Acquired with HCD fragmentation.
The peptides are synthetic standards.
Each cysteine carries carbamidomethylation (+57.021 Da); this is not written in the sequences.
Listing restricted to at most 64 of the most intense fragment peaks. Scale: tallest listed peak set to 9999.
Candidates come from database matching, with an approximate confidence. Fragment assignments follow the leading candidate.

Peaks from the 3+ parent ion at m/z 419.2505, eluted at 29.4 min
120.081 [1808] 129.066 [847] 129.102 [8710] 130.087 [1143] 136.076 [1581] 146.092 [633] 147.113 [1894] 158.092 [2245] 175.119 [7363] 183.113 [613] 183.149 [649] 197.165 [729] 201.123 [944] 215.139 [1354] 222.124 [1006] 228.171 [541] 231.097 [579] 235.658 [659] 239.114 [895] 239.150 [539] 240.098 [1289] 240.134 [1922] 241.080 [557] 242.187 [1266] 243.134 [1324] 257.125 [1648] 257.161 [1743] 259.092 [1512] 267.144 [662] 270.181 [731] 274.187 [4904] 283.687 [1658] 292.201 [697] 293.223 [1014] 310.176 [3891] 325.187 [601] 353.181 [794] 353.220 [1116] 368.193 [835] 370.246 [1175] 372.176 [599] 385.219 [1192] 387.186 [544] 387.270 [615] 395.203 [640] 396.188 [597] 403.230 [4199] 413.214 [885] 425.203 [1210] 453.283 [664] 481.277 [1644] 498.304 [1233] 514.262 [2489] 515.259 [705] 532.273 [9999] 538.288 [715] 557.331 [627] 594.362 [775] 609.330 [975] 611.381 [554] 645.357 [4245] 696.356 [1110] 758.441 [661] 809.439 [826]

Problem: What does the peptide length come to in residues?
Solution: Peptide length = 10 residues.

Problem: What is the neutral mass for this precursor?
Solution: The m/z less the proton mass (1.00728), all multiplied by 3, is 1254.730 Da.

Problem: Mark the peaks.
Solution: 175.119 y1, 274.187 y2, 403.230 y3, 532.273 y4, 645.357 y5, 758.441 y6, 242.187 b2, 370.246 b3, 498.304 b4, 158.092 y1-NH3, 257.161 y2-NH3, 385.219 y3-H2O, 514.262 y4-H2O, 353.220 b3-NH3, 481.277 b4-NH3, 594.362 b5-NH3, 215.139 LE-CO internal, 231.097 EE-CO internal, 241.080 EE-H2O internal, 243.134 LE internal, 257.125 QQ internal, 259.092 EE internal, 372.176 LEE internal

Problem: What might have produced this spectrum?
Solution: LKQQLLEEVR
Reliability: almost certain, 98%
Other candidates: nothing close